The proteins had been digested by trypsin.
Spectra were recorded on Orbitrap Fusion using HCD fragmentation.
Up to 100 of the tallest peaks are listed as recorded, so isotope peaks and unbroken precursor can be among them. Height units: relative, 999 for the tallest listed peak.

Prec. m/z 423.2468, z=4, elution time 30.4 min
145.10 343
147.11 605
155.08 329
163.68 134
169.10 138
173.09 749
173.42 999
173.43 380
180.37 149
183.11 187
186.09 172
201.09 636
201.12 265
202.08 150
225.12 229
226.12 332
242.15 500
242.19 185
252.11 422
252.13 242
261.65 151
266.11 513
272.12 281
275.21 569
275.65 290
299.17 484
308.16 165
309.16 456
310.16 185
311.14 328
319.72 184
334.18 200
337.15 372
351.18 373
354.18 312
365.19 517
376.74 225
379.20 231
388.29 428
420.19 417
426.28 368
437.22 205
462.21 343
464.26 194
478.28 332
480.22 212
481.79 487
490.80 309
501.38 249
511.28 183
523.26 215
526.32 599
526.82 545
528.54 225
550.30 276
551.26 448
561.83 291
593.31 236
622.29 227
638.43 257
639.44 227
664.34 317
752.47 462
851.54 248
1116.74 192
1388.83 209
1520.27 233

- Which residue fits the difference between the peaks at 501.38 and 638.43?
  The peaks are 137.05 apart, matching histidine (H) with residue mass 137.06.

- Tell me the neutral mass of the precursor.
  Applying (m/z − 1.00728) × 4 yields 1688.958 Da.

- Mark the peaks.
  y(1) at 147.11; b(2)-NH3 at 225.12; internal GPA at 226.12; b(2) at 242.15; internal AAE at 272.12; y(2) at 275.21; b(3) at 299.17; y(5)(2+) at 319.72; internal VNH at 351.18; internal QGPA at 354.18; internal NHI at 365.19; y(6)(2+) at 376.74; b(4)-NH3 at 379.20; y(3) at 388.29; y(7)(2+) at 426.28; internal VNHI at 464.26; internal NHIL at 478.28; internal EVNH at 480.22; y(8)-H2O(2+) at 481.79; y(8)(2+) at 490.80; y(4) at 501.38; y(9)(2+) at 526.32; y(9)(2+) iso1 at 526.82; b(6)-H2O at 550.30; y(10)(2+) at 561.83; y(5) at 638.43; y(6) at 752.47; y(7) at 851.54

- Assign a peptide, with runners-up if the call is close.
  1) LQGPATAAEVNHILKK (confidence 0.99)

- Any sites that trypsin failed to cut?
  The missed-cleavage count is 1, with no cut after K15.

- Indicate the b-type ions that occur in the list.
  b2 and b3.

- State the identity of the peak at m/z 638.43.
  The ion observed at m/z 638.43 is y(5). It represents the last 5 residues (HILKK), charge 1+.